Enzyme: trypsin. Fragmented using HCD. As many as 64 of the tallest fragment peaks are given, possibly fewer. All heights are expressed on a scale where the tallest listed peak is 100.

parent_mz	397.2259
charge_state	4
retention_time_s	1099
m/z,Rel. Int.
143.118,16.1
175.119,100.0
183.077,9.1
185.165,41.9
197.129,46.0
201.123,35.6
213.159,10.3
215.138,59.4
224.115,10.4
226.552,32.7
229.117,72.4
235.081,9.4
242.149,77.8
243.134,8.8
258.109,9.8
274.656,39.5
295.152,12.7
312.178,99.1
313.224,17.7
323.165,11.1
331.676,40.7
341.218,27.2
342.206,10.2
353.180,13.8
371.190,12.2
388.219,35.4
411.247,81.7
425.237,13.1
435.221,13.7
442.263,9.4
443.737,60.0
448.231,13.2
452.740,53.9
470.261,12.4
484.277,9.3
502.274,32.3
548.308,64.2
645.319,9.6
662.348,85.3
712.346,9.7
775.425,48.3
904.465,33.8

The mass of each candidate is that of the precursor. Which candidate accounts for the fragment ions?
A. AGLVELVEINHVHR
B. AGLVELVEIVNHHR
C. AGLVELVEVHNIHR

AGLVELVEINHVHR, candidate A. Matched b and y ions stand at 15 for A, 12 for B and 10 for C.

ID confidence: 0.99
Identified fragments: y1 175.119, internal LV-CO 185.165, internal VE-CO 201.123, internal LV 213.159, internal EL-CO 215.138, internal VE 229.117, b3 242.149, internal EL 243.134, y4++ 274.656, y2-NH3 295.152, y2 312.178, a4 313.224, y5-NH3++ 323.165, y5++ 331.676, b4 341.218, y6++ 388.219, y3 411.247, a5 442.263, y7-H2O++ 443.737, y7++ 452.740, b5 470.261, y8++ 502.274, y4 548.308, y5-NH3 645.319, y5 662.348, y6 775.425, y7 904.465